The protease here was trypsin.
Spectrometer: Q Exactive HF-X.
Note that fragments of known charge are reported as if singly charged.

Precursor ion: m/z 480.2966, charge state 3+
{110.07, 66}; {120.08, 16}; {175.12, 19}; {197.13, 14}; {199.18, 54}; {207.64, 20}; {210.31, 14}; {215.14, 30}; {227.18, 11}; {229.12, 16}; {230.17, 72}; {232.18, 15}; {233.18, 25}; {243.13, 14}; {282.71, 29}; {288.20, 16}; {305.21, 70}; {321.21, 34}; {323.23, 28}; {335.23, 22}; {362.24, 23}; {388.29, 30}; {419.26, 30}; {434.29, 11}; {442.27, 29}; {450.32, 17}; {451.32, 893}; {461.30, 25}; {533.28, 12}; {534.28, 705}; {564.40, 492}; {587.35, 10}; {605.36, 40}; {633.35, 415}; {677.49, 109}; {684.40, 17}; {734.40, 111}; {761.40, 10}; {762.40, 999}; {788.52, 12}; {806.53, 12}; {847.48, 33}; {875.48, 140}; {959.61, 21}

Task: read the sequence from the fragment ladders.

In neutral form, the 3+ precursor at m/z 480.2966 has a mass of 1437.868 Da.

Beginning at water plus a proton (19.018), read the y ions from the C-terminus:
y1 451.32: +432.30 = K(+304.21)
y2 564.40: +113.08 = L/I
y3 677.49: +113.09 = L/I
y4 806.53: +129.04 = E
Subtract the last y ion from the whole peptide (MH+): 632.35 = a gap (residues unknown)

b ladder, starting at 1.007 for a proton, read from the N-terminus:
b1 362.24: +361.23 = G with the terminal +304.21
b2 419.26: +57.02 = G
b3 534.28: +115.02 = D
b4 633.35: +99.07 = V
b5 762.40: +129.05 = E
b6 875.48: +113.08 = L/I
Whole peptide (MH+, less water) minus the last b ion: 545.38 = a gap that may be K(+304.21) + L/I (this step gives no order)

With a calculated mass of 1437.869 Da, [TMTpro]-GGDVELLK[TMTpro] is the matched peptide. Caveat: nothing in these steps tells L from I.

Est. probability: 0.99
Fragment matches: 762.40 [b5], 451.32 [y1], 534.28 [b3], 564.40 [y2], 633.35 [b4], 875.48 [b6], 734.40 [a5], 677.49 [y3], 305.21 [tag ion], 199.18 [int LL-28], 605.36 [a4], 847.48 [a6], 419.26 [b2], 215.14 [int EL-28], 282.71 [y2^2], 362.24 [b1], 229.12 [int VE], 243.13 [int EL], 806.53 [y4], 788.52 [y4-18], 227.18 [int LL], 434.29 [y1-17]